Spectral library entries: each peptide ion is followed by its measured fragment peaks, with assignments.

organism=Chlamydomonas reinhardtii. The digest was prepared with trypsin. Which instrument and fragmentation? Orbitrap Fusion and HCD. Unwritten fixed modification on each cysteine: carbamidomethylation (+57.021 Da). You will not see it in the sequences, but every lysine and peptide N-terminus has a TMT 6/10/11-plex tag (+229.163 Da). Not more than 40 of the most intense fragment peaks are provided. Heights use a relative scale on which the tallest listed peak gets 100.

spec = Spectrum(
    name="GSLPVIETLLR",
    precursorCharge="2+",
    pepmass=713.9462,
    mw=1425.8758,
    peaks={
    136.0755: 25,
    169.0967: 12,
    173.4768: 26,
    175.1191: (30, "y1"),
    230.1703: (39, "cleaved tag"),
    374.2225: (25, "b2"),
    376.2753: 38,
    398.7610: 13,
    459.3138: (11, "a3"),
    463.2841: 11,
    487.3102: (35, "b3"),
    502.3340: (25, "y4"),
    544.3704: 18,
    624.3390: 27,
    662.2882: 23,
    683.4287: (38, "b5"),
    691.4061: 11,
    691.9315: 14,
    692.4106: 18,
    704.9409: (15, "precursor-H2O^2"),
    796.5275: (18, "b6"),
    801.5109: 10,
    872.4889: 23,
    893.9427: 10,
    907.4448: 12,
    907.9402: 17,
    925.5522: (28, "b7"),
    933.5201: 13,
    940.5850: (68, "y8"),
    988.9746: 11,
    1026.5981: (20, "b8"),
    1053.6602: (12, "y9"),
    1093.6063: 9,
    1139.6803: (10, "b9"),
    1140.6954: (15, "y10"),
    1197.7214: 16,
    1252.7528: (10, "b10"),
    1269.7537: 100,
    1271.7759: 43,
    1272.7710: 46
}
)
Match probability: 0.99

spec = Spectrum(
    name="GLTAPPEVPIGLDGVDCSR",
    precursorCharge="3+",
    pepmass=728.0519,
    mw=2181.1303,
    peaks={
    173.4703: 5,
    183.1492: (25, "internal PI-CO"),
    211.1442: (8, "internal PI"),
    230.1704: (9, "cleaved tag"),
    268.1658: (13, "internal PIG"),
    324.1554: (19, "internal PPE"),
    335.2097: 11,
    343.2540: 5,
    353.2552: 4,
    395.2311: 4,
    400.2746: (4, "b2"),
    422.1819: (13, "y3"),
    423.2289: 6,
    442.3245: 9,
    496.2794: (5, "internal PIGLD"),
    501.3248: (15, "b3"),
    537.2097: (6, "y4"),
    544.3682: (8, "a4"),
    554.3481: (5, "b4-H2O"),
    555.4111: 11,
    571.3587: 4,
    572.3613: (100, "b4"),
    586.3774: 4,
    594.7897: (18, "y11^2"),
    669.4174: (5, "b5"),
    693.2995: (42, "y6"),
    706.7125: 6,
    770.4962: 8,
    808.3267: (27, "y7"),
    867.5175: (9, "a7"),
    895.5101: (72, "b7"),
    900.5362: 19,
    921.4091: (9, "y8"),
    966.5854: (7, "a8"),
    978.4324: (71, "y9"),
    994.5777: (48, "b8"),
    1013.6289: 5,
    1091.5188: (19, "y10"),
    1188.5696: (71, "y11"),
    1297.8090: 7
}
)
Match probability: 0.99

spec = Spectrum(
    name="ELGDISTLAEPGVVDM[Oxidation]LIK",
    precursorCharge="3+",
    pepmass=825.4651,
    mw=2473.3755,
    peaks={
    155.0811: 12,
    173.4758: 59,
    211.1453: 11,
    230.1704: (16, "cleaved tag"),
    254.1501: (10, "internal PGV"),
    296.1240: 27,
    376.2759: (47, "y1"),
    455.2496: 14,
    459.1895: 27,
    464.2544: 14,
    489.3629: (22, "y2"),
    516.2108: 44,
    520.7996: 9,
    587.3461: 10,
    608.8594: (31, "y9^2"),
    615.2837: (9, "internal PGVVDM[Oxidation]"),
    644.3502: (34, "b4"),
    698.3185: 27,
    699.3123: 11,
    712.4069: 20,
    721.4449: 100,
    757.4307: (11, "b5"),
    797.3821: 10,
    800.5129: (11, "y5-CH4SO"),
    834.5314: 50,
    844.4640: (12, "b6"),
    864.5104: (20, "y5"),
    899.5709: 18,
    927.5074: (33, "b7-H2O"),
    945.5102: (39, "b7"),
    963.5809: (16, "y6"),
    964.5693: 11,
    994.5477: 10,
    1034.6382: 29,
    1058.5952: (19, "b8"),
    1129.6304: (24, "b9"),
    1152.7244: (23, "y9-CH4SO"),
    1216.7144: (32, "y9"),
    1258.6688: (45, "b10"),
    1291.7039: 18
}
)
Match probability: 0.99

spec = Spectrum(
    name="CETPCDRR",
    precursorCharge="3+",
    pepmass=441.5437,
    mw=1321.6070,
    peaks={
    102.0551: (7, "imm(E)"),
    112.0871: (11, "imm(R-NH3)"),
    166.1140: (100, "y2^2"),
    175.1193: (44, "y1"),
    230.1708: (14, "cleaved tag"),
    287.6469: 8,
    310.6494: 7,
    314.1935: (18, "y2-NH3"),
    331.2205: (22, "y2"),
    343.6562: (22, "y5-NH3^2"),
    352.1694: (17, "y5^2"),
    362.2065: (13, "a1"),
    373.1185: (10, "internal PCD"),
    380.6797: 11,
    390.2014: (56, "b1"),
    402.2560: 7,
    402.6934: (24, "y6^2"),
    411.2072: 11,
    426.8687: 20,
    429.2216: (13, "y3-NH3"),
    435.5401: (8, "precursor-H2O^3"),
    491.2500: (25, "a2"),
    519.2449: (87, "b2"),
    546.2466: 10,
    547.2318: 19,
    561.7476: 7,
    562.2440: 8,
    574.7459: 9,
    576.2618: 15,
    583.2489: 29,
    583.7589: 54,
    584.2571: 61,
    589.2527: (31, "y4-NH3"),
    592.2980: (14, "a3"),
    602.2829: (9, "b3-H2O"),
    620.2930: (43, "b3"),
    643.2997: 14,
    686.3063: (50, "y5-NH3"),
    778.3628: 11,
    992.4035: (21, "b6")
}
)
Match probability: 0.99